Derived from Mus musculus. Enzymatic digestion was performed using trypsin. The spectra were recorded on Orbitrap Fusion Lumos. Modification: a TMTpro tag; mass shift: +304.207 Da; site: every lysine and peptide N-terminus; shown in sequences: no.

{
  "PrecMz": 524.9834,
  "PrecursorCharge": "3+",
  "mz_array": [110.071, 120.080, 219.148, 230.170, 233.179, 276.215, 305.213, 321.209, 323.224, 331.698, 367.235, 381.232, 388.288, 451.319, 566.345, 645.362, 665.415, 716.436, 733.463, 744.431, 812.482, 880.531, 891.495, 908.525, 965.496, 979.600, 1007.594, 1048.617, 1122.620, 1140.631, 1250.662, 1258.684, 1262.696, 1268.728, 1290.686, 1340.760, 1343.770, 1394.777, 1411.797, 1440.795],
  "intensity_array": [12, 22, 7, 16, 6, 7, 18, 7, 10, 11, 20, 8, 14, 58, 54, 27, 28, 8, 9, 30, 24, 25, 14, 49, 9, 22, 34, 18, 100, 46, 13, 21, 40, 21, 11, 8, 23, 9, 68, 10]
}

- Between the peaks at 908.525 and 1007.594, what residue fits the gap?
  The spacing comes out at 99.069. That corresponds to valine (V), residue mass 99.068.

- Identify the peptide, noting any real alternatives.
  RSNVFVDK
Assignment confidence: 99%

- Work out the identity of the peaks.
  y1+ 451.32
y2+ 566.35
y3+ 665.42
y4+ 812.48
b3++ 331.70
b4++ 381.23
b5+ 908.53
b6+ 1007.59
b7+ 1122.62
b3-NH3+ 645.36
b4-NH3+ 744.43
b5-NH3+ 891.50
a5+ 880.53
a6+ 979.60
imm F 120.08
tag ion 305.21

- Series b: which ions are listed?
  b3, b4, b5, b6 and b7.

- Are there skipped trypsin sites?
  1 (after R1).

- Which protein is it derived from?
  Myeloid leukemia factor 1 (Mlf1, Q9QWV4), residues 247 to 254.

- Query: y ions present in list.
  y1, y2, y3 and y4.